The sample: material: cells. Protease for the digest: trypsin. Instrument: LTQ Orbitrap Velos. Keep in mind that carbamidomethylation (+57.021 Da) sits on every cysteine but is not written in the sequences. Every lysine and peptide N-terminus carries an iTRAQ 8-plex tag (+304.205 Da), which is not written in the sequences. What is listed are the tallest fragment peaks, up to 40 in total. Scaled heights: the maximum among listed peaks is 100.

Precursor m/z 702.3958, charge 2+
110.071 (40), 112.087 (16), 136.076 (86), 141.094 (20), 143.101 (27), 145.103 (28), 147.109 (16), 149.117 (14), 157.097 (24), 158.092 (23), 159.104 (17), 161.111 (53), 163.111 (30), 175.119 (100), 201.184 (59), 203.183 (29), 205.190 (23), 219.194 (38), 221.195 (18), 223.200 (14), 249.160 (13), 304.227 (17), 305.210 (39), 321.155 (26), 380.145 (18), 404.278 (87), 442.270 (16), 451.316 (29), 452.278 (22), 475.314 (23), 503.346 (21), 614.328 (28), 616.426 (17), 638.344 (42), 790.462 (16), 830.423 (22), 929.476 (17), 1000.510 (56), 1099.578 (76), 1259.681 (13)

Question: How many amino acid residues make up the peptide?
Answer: Number of residues: 9.

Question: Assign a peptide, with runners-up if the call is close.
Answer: VAVSEYLYR
Match probability: 0.98
Lower-ranked matches: -

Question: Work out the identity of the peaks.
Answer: [(112.087, "Imm-R-NH3"), (136.076, "Imm-Y"), (158.092, "y1-NH3"), (175.119, "y1"), (305.210, "tag ion"), (321.155, "y2-NH3"), (380.145, "internal SEY"), (404.278, "b1"), (475.314, "b2"), (614.328, "y4"), (790.462, "b5"), (929.476, "y7"), (1000.510, "y8")]

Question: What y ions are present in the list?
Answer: y1, y4, y7 and y8.

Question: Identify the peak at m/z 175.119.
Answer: m/z 175.119 is identified as y1, representing the last residue (R), charge 1+.